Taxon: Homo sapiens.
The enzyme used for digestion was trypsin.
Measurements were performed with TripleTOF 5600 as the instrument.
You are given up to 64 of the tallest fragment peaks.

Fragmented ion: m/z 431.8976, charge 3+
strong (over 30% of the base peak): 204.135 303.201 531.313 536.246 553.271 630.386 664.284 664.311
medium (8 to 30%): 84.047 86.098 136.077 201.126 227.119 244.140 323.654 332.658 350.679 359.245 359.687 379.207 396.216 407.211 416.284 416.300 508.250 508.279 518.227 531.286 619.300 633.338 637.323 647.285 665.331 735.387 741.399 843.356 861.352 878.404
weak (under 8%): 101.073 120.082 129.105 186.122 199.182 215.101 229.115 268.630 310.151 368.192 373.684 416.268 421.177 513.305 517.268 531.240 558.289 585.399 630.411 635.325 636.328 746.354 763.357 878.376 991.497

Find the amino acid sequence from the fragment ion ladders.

Precursor at m/z 431.8976 and 3+, hence neutral mass 1292.671 Da.

With water plus a proton (19.018) as the starting point, the y ladder from the C-terminus reads:
y2 204.135: +185.117 = tentatively G + K, order unknown
y3 303.201: +99.066 = V
y4 416.284: +113.083 = L/I
y5 531.313: +115.029 = D
y6 630.386: +99.073 = V
Last y ion to MH+: 663.29 = a gap, left open

The b ladder begins at 1.007 (a proton) and is read from the N-terminus:
b2 244.140: +243.133 = tentatively D + K, or R + S, order unknown
b3 407.211: +163.071 = Y
b4 536.246: +129.035 = E
b5 664.311: +128.065 = Q
b7 878.404: +214.093 = tentatively D + V, order unknown
b8 991.497: +113.093 = L/I
(MH+ - H2O) less the final b ion: 284.17 = tentatively Q + R, order unknown

Reading, N- to C-terminus: {243.133}YEQVDLV{185.117} (unresolved stretches are given as masses). L is written for L/I.

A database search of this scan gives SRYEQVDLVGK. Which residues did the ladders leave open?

243.133: SR, 243.133 by calculation
185.117: GK, 185.116 by calculation
Calculated mass 1292.672 Da; observed 1292.671 Da.

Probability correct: 99%
Peak identities:
* 204.135 = y2
* 303.201 = y3
* 416.284 = y4
* 531.313 = y5
* 630.386 = y6
* 244.140 = b2
* 407.211 = b3
* 536.246 = b4
* 268.630 = b4^2
* 664.311 = b5
* 332.658 = b5^2
* 878.404 = b7
* 991.497 = b8
* 129.105 = y1-H2O
* 513.305 = y5-H2O
* 517.268 = y9-NH3^2
* 518.227 = b4-H2O
* 647.285 = b5-NH3
* 323.654 = b5-H2O^2
* 746.354 = b6-NH3
* 373.684 = b6-NH3^2
* 379.207 = a3
* 508.250 = a4
* 215.101 = int. VD
* 421.177 = int. YEQ
* 86.098 = immonium L/I
* 101.073 = immonium Q
* 136.077 = immonium Y